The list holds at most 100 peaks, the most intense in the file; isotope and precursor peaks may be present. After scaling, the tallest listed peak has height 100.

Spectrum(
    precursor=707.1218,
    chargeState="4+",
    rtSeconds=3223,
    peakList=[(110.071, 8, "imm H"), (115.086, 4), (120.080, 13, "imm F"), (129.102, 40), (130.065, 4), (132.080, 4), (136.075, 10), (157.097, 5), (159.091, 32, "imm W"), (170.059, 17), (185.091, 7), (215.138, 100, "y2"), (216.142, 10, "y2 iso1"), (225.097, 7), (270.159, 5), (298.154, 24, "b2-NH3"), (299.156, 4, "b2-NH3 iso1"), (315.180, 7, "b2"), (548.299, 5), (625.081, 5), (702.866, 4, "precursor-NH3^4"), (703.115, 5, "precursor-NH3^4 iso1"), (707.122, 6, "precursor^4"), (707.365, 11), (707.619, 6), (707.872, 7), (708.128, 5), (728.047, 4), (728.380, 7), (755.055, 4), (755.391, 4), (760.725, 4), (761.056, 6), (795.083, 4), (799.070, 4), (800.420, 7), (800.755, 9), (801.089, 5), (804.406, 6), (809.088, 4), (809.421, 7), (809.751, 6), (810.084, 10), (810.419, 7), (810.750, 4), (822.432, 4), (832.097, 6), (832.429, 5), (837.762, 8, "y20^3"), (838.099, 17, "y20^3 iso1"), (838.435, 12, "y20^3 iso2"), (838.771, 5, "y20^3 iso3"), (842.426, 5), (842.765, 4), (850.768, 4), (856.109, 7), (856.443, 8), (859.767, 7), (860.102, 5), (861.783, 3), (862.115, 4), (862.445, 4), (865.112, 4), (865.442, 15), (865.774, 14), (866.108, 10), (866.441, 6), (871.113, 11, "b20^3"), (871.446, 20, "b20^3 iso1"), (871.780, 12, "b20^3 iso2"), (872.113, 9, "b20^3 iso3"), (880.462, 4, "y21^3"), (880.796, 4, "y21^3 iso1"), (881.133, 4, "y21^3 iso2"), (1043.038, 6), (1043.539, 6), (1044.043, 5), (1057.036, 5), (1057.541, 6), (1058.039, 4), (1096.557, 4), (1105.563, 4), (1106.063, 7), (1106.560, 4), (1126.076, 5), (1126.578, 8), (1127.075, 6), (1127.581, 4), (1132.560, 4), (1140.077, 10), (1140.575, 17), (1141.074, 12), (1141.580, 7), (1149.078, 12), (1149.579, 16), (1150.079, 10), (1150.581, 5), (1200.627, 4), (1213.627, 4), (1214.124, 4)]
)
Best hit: WKSHKWDRELISERWKNFPSPV
Probability: 0.99
Theoretical neutral mass: 2824.4562 Da
Measured neutral mass: 2824.458 Da
Order taken from the database: S3-S20, P21-V22

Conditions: Taxon: Homo sapiens. Experimental condition: material: tumor tissue; clinical group: clear cell renal cell carcinoma; extract: HLA class II peptides (Tü39 and L243 immunoprecipitation). Note that the peptides were measured with no protease digestion. Instrument: LTQ Orbitrap (fragmentation by HCD).